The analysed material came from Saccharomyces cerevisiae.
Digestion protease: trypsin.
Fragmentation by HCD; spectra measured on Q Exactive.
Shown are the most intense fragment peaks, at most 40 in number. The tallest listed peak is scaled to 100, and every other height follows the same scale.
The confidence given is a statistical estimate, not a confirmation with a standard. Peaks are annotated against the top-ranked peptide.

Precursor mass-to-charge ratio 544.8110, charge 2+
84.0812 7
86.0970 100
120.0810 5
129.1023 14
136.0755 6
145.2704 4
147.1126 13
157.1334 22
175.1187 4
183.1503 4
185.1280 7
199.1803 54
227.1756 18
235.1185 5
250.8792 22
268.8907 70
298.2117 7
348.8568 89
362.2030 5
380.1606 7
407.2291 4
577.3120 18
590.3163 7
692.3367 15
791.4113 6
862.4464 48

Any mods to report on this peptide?
Nope.

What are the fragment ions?
mz,ion
175.1187,y_1 +R
577.3120,y_5
692.3367,y_6 +D
791.4113,y_7 +V
862.4464,y_8 +A
227.1756,b_2 +LI
298.2117,b_3 +A
199.1803,a_2
157.1334,int IA-CO
185.1280,int IA
86.0970,Imm-L/I

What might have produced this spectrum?
LIAVDTIGMR [99%]

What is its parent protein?
DNA-directed RNA polymerase, mitochondrial (RPO41, P13433), residues 332 to 341.

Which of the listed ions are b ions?
b2 and b3.

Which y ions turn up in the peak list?
y1, y5, y6, y7 and y8.

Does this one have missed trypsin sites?
None.